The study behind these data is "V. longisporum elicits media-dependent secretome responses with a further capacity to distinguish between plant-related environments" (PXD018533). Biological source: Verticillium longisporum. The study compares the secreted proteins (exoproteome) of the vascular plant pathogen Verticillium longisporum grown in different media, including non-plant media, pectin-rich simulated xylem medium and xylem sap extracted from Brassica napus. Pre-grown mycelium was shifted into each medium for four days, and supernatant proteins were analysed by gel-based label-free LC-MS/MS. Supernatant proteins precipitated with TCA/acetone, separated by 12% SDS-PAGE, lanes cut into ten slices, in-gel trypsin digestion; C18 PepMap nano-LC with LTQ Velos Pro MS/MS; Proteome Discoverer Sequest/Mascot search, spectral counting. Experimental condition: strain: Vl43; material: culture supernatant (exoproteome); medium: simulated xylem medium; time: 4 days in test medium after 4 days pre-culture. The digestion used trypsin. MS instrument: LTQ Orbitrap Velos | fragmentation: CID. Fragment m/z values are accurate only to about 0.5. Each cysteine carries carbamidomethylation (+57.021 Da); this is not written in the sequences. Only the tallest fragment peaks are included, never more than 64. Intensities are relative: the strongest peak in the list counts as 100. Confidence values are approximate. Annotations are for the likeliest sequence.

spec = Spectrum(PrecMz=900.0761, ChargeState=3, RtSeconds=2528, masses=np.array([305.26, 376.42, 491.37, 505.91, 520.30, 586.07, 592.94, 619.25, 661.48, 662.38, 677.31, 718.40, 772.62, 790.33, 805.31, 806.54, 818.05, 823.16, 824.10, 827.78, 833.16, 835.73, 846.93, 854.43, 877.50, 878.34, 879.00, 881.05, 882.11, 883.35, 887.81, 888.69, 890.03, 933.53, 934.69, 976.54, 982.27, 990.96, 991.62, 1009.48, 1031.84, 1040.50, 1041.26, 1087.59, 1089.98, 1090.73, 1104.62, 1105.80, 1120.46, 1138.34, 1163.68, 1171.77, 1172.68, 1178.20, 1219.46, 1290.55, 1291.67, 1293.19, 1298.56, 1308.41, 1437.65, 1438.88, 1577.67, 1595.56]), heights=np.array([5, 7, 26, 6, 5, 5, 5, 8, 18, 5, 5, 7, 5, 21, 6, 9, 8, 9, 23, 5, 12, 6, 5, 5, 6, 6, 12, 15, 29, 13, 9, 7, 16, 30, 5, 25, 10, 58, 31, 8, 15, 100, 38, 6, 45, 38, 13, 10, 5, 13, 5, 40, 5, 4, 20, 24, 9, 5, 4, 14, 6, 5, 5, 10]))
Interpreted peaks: y4 491.37, b4 520.30, y11(2+) 592.94, b5 619.25, b6 718.40, y14-18(2+) or y21(3+) 824.10, y14(2+) 833.16, y15-18(2+) 881.05, y15(2+) 890.03, y16(2+) 933.53, y17(2+) 990.96, y18(2+) 1040.50, y19(2+) 1089.98, b19(2+) 1104.62, y20(2+) 1171.77, y22(2+) 1293.19
Putative IDs:
1. IDQYVVDSNM(ox)M(ox)WGGLSTYDTSKR | fairly high
PTMs: oxidation on M10 and oxidation on M11
Elemental formula: C115H176N30O41S2
Monoisotopic mass: 2697.2051 Da
Error: +0.5 ppm
Share of listed intensity explained: 44%
Bond coverage: 10 of 22
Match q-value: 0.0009
Neutral mass: 2697.206 Da
Stretches of unproven order: D2-Q3, M10-W12, G13-D19, T20-R23